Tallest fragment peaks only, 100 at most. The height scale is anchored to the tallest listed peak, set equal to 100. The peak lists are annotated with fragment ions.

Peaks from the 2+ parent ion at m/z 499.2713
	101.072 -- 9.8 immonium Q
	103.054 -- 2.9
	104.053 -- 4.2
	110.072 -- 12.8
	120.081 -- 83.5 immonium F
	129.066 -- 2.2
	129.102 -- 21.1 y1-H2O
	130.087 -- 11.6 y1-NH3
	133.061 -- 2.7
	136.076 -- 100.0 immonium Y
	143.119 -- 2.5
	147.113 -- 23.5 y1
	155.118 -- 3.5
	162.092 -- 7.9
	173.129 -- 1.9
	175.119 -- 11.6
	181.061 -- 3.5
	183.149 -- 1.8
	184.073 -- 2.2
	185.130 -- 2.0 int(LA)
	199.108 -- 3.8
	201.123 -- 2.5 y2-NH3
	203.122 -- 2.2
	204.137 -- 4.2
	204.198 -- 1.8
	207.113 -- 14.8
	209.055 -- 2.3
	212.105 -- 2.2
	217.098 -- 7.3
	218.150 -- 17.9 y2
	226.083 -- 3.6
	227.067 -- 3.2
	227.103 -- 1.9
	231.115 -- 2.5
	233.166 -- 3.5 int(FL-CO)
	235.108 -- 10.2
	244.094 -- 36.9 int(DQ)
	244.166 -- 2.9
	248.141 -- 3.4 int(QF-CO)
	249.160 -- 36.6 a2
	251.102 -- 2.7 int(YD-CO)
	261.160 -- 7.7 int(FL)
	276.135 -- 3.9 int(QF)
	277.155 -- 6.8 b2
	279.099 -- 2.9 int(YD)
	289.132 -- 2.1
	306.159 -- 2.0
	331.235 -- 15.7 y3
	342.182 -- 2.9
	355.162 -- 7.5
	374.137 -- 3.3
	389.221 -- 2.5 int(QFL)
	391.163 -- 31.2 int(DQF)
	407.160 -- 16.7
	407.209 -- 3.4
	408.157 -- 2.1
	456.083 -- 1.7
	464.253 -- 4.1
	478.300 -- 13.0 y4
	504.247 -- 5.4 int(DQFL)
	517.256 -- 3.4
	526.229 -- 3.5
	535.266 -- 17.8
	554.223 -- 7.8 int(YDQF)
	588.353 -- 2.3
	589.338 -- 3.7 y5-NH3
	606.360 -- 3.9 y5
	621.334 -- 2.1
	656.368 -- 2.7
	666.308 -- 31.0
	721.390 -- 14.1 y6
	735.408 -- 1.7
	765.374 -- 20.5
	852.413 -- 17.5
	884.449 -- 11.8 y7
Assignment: IYDQFLAK [99%]
Modified residues: none
Chemical formula: C48H72N10O13
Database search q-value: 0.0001
Organism: Neurospora crassa

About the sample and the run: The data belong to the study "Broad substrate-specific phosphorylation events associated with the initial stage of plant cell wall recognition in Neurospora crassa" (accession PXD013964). The material is from Neurospora crassa. Sample details: strain: FGSC 2489; genotype: wild type; medium: Vogel's salts, pre-grown on 2% sucrose; treatment: D-xylose; dose: 2 mM; time: 2 minute. Protease for the digest: trypsin. Instrument for these spectra: Q Exactive.